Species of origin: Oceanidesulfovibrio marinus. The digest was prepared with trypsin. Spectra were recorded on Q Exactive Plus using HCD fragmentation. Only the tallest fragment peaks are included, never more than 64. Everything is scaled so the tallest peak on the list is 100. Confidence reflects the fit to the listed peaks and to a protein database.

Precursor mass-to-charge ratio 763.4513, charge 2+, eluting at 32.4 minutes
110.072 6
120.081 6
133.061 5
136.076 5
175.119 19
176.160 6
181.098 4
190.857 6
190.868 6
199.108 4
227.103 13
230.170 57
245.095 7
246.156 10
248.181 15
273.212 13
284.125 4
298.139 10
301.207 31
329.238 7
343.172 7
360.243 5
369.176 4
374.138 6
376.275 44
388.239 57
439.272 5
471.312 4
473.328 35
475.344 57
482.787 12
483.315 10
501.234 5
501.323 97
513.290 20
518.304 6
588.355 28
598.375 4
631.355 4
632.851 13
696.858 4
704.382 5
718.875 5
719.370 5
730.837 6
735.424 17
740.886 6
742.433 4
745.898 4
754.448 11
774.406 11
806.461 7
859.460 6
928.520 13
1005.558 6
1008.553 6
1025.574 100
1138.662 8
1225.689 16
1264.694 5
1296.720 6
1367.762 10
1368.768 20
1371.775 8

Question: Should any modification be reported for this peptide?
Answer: Yes, namely a TMT 6/10/11-plex tag on the N-terminus.

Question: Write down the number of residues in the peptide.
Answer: It contains 13 residues.

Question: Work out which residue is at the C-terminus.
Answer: Arginine, i.e. R.

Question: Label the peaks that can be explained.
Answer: y1 +R 175.119 | y2 +A 246.156 | y6 631.355 | y9 +PTV 928.520 | y10 +P 1025.574 | y10(2+) 513.290 | y11 +L 1138.662 | y12 +S 1225.689 | b1 +[+229.1629]-A 301.207 | b2 +S 388.239 | b3 +L 501.323 | b4 +P 598.375 | y3-NH3 343.172 | y10-NH3 1008.553 | b3-H2O 483.315 | a1 273.212 | a2 360.243 | a3 473.328 | precursor-H2O(2+) 754.448 | internal PT-H2O 181.098 | internal PT 199.108 | tag ion 230.170

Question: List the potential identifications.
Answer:
1. [+229.1629]-ASLPPTVSAINAR, 0.99